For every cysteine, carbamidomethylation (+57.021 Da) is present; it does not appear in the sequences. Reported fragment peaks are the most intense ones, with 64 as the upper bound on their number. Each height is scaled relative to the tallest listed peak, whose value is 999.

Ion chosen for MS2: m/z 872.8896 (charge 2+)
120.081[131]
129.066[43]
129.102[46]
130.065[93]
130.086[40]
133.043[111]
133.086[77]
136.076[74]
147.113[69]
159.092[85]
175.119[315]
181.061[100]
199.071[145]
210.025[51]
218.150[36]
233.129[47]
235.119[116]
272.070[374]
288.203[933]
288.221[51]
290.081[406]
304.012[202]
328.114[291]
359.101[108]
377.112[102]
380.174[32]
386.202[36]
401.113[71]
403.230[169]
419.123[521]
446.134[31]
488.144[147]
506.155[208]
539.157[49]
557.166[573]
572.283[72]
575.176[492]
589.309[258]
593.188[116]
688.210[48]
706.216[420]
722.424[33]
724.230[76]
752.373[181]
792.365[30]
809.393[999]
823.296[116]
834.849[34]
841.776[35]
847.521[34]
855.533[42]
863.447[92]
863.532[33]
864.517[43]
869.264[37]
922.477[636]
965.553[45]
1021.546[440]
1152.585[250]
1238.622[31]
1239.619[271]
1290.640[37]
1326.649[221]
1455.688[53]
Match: (+42.01)-SCESSMVLGYWDIR
Chance of being right: 0.99
Lower-ranked matches: nothing close
PTMs: acetylation on the N-terminus
Chemical formula: C75H113N19O25S2
Bonds covered: 12 of 13
Protein match: Glutathione S-transferase Mu 3 (GSTM3, P21266)
Peak labels: 133.043: imm C(cam), 136.076: imm Y, 159.092: imm W, 175.119: y1, 272.070: b2-18, 288.203: y2, 290.081: b2, 359.101: CES-18 internal, 377.112: CES internal, 386.202: y3-17, 401.113: b3-18, 403.230: y3, 419.123: b3, 488.144: b4-18, 506.155: b4, 572.283: y4-17, 575.176: b5-18, 589.309: y4, 593.188: b5, 706.216: b6-18, 724.230: b6, 752.373: y5, 792.365: y6-17, 809.393: y6, 823.296: b7, 922.477: y7, 1021.546: y8, 1152.585: y9, 1239.619: y10, 1326.649: y11, 1455.688: y12

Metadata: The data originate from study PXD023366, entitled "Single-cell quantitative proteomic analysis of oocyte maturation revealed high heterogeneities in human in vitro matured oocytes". Sample from Homo sapiens. The sample: material: oocyte (single cell); time: germinal vesicle stage; treatment: none (immature). Proteolysis was carried out with trypsin. The fragmentation method was HCD, and the measurements were made on Q Exactive HF.